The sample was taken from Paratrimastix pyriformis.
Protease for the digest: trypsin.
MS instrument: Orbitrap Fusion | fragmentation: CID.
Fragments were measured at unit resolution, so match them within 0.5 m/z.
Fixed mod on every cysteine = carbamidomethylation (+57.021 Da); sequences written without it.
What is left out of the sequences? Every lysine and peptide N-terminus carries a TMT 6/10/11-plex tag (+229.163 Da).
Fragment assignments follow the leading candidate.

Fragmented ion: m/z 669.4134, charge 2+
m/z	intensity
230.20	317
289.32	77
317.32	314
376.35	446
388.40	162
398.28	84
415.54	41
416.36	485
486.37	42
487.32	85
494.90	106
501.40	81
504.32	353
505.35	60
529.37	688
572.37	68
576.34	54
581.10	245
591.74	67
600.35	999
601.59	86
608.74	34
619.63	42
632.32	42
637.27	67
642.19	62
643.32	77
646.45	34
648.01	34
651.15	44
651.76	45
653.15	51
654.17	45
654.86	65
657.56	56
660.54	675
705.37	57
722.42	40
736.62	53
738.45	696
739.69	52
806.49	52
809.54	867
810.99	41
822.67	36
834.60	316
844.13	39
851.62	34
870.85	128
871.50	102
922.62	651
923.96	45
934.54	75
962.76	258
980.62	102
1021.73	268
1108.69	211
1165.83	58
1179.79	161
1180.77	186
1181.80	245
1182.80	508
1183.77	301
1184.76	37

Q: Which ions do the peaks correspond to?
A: 376.35 is y1 | 504.32 is y2 | 738.45 is y4 | 809.54 is y5 | 922.62 is y6 | 1021.73 is y7 | 317.32 is b1 | 416.36 is b2 | 529.37 is b3 | 600.35 is b4 | 834.60 is b6 | 962.76 is b7 | 486.37 is y2-H2O | 487.32 is y2-NH3 | 398.28 is b2-H2O | 289.32 is a1 | 388.40 is a2 | 501.40 is a3 | 660.54 is precursor-H2O++ | 505.35 is y2 isotope

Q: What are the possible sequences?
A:
1) SVLAAYQK	firm

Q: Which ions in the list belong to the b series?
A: b1, b2, b3, b4, b6 and b7.